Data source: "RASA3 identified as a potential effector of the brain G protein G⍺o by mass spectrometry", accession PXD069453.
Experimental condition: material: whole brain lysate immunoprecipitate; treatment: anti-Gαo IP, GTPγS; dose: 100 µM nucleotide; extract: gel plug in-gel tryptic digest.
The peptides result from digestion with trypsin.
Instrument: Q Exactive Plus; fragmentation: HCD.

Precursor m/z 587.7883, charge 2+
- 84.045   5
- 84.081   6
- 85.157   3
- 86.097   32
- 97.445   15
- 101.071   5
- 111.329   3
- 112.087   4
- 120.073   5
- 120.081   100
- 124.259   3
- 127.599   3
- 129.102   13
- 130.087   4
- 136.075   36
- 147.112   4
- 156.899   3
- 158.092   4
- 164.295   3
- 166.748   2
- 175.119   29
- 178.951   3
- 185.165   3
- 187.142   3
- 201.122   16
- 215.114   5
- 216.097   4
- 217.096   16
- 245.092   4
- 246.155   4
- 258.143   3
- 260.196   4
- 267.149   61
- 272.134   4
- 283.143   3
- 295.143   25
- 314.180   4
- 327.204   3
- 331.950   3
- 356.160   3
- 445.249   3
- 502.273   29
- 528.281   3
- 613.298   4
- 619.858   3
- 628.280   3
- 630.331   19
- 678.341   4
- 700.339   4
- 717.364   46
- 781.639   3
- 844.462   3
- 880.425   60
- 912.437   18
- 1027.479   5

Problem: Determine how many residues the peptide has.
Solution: 10 residues in total.

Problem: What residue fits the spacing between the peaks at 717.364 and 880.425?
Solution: Peak-to-peak difference 163.061; matches tyrosine (Y), residue mass 163.063.

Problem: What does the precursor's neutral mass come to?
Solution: Take the m/z, subtract 1.00728, multiply what remains by 2, and you get 1173.562 Da.

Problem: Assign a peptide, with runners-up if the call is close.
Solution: FFYSQGAQAR (high)

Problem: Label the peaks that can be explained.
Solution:
175.119  y1
246.155  y2
445.249  y4
502.273  y5
630.331  y6
717.364  y7
880.425  y8
295.143  b2
158.092  y1-NH3
613.298  y6-NH3
700.339  y7-NH3
267.149  a2
216.097  internal SQ
84.045  immonium Q-NH3
101.071  immonium Q
112.087  immonium R-NH3
120.081  immonium F
136.075  immonium Y